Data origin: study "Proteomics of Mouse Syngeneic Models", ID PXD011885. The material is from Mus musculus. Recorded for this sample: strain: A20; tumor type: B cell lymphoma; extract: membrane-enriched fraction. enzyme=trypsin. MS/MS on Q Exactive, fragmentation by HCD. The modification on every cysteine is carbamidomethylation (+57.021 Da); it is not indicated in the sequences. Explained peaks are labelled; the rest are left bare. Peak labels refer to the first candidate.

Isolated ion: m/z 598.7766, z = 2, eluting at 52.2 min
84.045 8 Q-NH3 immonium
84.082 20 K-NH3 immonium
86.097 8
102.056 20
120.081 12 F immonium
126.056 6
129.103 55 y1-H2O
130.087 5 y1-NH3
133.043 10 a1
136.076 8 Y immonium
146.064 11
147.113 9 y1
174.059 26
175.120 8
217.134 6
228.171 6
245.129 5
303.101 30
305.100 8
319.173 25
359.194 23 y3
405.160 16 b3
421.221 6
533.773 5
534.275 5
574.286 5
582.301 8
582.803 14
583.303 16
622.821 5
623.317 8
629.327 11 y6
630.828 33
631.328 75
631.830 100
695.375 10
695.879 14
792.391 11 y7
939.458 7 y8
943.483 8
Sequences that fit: {"CPFYAAQPDK": 0.99}
Modified residues: only the fixed ones
Elemental formula: C54H77N13O16S
Error: +4.6 ppm
Backbone bonds with an ion: 5 of 9
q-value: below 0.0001
Protein match: Heme oxygenase 2 (Hmox2, O70252)
Location: 264-273
Species: Mus musculus
Measured neutral mass: 1195.539 Da
Stretches of unproven order: C1-P2, A5-Q7, P8-D9